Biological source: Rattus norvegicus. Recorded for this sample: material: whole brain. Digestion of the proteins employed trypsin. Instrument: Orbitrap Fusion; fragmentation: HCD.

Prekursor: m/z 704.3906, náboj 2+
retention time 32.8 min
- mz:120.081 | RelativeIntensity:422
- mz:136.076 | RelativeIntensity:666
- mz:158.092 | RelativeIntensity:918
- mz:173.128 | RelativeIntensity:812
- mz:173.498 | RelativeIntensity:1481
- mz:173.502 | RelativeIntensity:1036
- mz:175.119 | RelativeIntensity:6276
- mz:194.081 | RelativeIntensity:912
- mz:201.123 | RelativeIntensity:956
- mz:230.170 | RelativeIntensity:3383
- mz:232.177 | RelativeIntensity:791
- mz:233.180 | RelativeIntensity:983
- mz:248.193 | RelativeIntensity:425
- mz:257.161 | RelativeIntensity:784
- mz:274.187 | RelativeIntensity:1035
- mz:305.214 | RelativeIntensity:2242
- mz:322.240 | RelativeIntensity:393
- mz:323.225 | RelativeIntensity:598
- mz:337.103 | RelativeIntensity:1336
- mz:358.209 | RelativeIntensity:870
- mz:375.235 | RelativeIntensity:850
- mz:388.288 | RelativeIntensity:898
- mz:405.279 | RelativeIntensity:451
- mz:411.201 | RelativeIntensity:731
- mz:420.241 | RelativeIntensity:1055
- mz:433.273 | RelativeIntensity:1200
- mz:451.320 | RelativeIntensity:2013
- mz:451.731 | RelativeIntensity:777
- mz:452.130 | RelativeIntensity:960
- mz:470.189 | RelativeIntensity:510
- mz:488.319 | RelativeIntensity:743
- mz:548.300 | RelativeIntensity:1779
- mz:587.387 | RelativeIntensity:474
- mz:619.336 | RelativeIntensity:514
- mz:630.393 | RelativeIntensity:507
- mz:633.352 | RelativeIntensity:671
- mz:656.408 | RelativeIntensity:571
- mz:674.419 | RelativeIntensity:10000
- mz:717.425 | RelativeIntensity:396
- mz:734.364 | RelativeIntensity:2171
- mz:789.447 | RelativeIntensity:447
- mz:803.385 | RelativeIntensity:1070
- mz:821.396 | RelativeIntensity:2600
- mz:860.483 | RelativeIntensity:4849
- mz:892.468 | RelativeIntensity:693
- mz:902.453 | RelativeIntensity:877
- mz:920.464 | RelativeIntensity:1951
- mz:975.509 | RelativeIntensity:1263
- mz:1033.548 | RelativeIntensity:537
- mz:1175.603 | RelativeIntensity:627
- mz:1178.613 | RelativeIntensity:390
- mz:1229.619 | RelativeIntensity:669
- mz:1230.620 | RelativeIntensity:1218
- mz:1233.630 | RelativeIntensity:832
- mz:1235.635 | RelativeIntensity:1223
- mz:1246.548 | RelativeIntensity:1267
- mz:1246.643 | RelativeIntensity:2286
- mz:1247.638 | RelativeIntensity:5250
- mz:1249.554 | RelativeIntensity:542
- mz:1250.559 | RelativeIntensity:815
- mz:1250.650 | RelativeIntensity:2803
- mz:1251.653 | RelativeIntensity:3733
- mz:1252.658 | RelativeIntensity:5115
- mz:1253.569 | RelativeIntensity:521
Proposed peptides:
1. [TMTpro]-QDADSVITVR (confident, 99%)
Modifications: a TMTpro tag on the N-terminus; Precursor error: -1.7 ppm; Matched intensity: 49%; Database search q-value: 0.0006; Protein match: Golgi resident protein GCP60 (Acbd3, Q7TNY6); Taxon: Rattus norvegicus; Observed mass: 1406.767 Da; Order not fixed by the main ion series: none
Fragment annotation: y6 (674.419) | y1 (175.119) | y8 (860.483) | b5 (821.396) | intact tag (305.214) | b4 (734.364) | b6 (920.464) | b2 (548.300) | y9 (975.509) | b1 (433.273) | b5-H2O (803.385) | y2 (274.187) | internal TV (201.123) | y1-NH3 (158.092) | b6-H2O (902.453) | y3-NH3 (358.209) | y3 (375.235) | internal TV-CO (173.128) | y2-NH3 (257.161) | y4 (488.319) | a6 (892.468) | y6-H2O (656.408) | b7 (1033.548) | b3 (619.336) | y5 (587.387) | a1 (405.279) | y7 (789.447)